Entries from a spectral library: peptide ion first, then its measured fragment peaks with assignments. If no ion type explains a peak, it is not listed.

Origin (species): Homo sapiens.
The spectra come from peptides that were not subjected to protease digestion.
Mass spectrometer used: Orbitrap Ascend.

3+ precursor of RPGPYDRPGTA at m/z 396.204
136.076   2480 immonium Y
254.161   9999 b2
311.184   7626 b3
501.278   4350 y5
616.308   7089 y6
779.371   7743 y7
Probability correct: 99%

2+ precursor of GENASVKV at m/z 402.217
159.077   6142 a2
187.072   2818 b2
228.171   2368 y2-H2O
246.182   9999 y2
432.282   2721 y4
503.320   1936 y5
600.338   1653 y6-NH3
617.364   7884 y6
Probability correct: 99%

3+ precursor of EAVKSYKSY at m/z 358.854
136.076   9999 immonium Y
182.081   2416 y1
269.113   1561 y2
379.198   2601 y3-H2O
397.208   4781 y3
466.230   2798 int(SYKS)
497.274   1512 b5-H2O
507.294   1394 int(KSYK)
560.273   1681 y4
647.304   6306 y5
758.371   4595 y6-NH3
775.401   6961 y6
874.468   1872 y7
Probability correct: 99%

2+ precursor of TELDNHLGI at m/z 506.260
110.071   3120 immonium H
132.102   1736 y1
203.103   9851 a2
231.098   5073 b2
480.221   2482 int(LDNH)
668.337   2163 y6
781.421   9999 y7
910.462   1471 y8
Probability correct: 90%
Could also be: TELAEHQAI (10%)

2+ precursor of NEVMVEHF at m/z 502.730
110.071   1775 immonium H
216.098   4828 a2
226.082   3541 b2-H2O
244.093   4816 b2
303.146   6562 y2
343.161   2455 b3
414.178   1572 y3-H2O
432.188   2782 y3
497.219   1487 int(MVEH)
531.256   3716 y4
662.296   9999 y5
761.365   9042 y6
Probability correct: 99%